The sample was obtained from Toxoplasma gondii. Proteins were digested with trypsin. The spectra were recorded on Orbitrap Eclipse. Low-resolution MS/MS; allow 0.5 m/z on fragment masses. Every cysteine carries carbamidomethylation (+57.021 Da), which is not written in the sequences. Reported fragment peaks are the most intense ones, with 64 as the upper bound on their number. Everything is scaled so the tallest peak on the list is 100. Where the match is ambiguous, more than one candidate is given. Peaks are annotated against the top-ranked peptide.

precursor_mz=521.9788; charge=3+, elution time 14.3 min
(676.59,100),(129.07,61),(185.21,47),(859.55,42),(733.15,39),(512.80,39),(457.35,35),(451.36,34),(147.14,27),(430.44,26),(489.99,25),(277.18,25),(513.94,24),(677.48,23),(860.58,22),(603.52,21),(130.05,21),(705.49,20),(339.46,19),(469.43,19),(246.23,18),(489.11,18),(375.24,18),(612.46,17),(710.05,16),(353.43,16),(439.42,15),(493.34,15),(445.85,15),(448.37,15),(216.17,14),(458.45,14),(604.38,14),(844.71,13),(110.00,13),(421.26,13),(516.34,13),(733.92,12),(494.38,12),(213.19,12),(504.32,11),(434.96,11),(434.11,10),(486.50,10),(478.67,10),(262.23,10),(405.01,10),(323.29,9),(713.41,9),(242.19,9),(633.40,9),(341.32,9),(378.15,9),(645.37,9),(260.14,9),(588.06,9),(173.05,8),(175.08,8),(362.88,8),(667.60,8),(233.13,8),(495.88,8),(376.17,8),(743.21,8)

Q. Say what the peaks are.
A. 147.14 (y1); 633.40 (y6); 859.55 (y8); 430.44 (y8(2+)); 612.46 (y11(2+)); 676.59 (y12(2+)); 733.15 (y13(2+)); 213.19 (b2); 341.32 (b3); 469.43 (b4); 705.49 (b6); 353.43 (b6(2+)); 645.37 (b12(2+)); 129.07 (y1-18); 323.29 (b3-18); 185.21 (a2); 451.36 (y12(3+) or b4-18); 457.35 (b8-18(2+) or y4-18); 110.00 (imm(H)); 860.58 (y8+i)

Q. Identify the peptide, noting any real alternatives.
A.
* VLKQVHPETGISKK - very strong

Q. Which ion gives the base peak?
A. You are looking at y12(2+) at m/z 676.59, which corresponds to the last 12 residues (KQVHPETGISKK), charge 2+.